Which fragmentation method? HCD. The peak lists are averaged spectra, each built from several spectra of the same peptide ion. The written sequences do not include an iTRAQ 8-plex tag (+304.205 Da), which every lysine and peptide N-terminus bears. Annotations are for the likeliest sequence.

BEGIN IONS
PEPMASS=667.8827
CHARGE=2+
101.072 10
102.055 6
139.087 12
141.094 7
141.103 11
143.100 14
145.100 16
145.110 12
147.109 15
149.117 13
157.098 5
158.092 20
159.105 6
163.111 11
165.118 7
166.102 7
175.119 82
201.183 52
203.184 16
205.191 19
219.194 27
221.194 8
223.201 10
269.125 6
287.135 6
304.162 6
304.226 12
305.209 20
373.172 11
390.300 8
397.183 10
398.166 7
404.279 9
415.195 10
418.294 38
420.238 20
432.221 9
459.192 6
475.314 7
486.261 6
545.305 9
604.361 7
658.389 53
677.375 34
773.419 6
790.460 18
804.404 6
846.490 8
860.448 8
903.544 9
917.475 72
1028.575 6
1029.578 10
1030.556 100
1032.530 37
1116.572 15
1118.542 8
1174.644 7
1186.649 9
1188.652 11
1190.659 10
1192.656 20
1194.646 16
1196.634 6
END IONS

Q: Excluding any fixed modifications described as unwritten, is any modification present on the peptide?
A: No modification to report.

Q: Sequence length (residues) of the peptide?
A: 9 residues long.

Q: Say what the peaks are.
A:
- y_1 +R, 175.12
- y_2 +E, 304.16
- y_3 +Q, 432.22
- y_4 +I, 545.31
- y_5 +L, 658.39
- y_6 +D, 773.42
- y_7 +S, 860.45
- y_8 +G, 917.48
- b_1 +L, 418.29
- b_2 +G, 475.31
- b_4 +SD, 677.38
- b_5 +L, 790.46
- b_6 +I, 903.54
- y_1-NH3, 158.09
- y_2-NH3, 287.14
- y_3-NH3, 415.20
- a_1, 390.30
- int. GSDL, 373.17
- immonium Q, 101.07
- immonium E, 102.06
- tag ion, 305.21

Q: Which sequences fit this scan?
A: LGSDLIQER (firm, 99%)

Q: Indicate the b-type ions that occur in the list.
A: b1, b2, b4, b5 and b6.

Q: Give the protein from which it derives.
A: Chaperone protein ClpB (clpB, P63284), residues 720 to 728.

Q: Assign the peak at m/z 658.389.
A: m/z 658.389 is identified as y_5, representing the last 5 residues (LIQER), charge 1+.